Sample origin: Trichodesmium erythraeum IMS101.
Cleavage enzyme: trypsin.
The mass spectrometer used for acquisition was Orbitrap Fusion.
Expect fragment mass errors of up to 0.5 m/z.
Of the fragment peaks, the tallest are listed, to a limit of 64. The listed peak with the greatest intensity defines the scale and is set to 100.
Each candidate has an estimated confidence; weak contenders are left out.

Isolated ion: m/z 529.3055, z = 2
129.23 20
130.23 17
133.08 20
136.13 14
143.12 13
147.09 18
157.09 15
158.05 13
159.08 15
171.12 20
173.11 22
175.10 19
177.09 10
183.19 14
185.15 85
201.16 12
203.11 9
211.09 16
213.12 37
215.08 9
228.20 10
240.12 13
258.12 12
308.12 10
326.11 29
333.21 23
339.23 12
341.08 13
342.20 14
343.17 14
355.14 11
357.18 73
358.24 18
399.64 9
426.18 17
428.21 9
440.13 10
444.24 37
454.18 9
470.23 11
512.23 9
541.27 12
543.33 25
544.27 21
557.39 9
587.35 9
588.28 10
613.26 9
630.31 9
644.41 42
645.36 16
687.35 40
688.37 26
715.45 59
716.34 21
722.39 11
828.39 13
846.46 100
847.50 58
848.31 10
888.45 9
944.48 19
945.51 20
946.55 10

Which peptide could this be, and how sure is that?
IGSIGSPLWK (99%)

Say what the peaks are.
143.12 -> a2, 147.09 -> y1, 159.08 -> imm W, 171.12 -> b2, 240.12 -> b3-H2O, 258.12 -> b3, 333.21 -> y2, 428.21 -> b5 or y3-H2O, 444.24 -> y8^2, 543.33 -> y4, 630.31 -> y5, 687.35 -> y6, 944.48 -> y9

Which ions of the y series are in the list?
y1, y2, y4, y5, y6, y8 and y9.

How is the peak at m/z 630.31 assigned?
Ion y5 is the peak at m/z 630.31: the last 5 residues (SPLWK), charge 1+.

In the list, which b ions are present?
b2 and b3.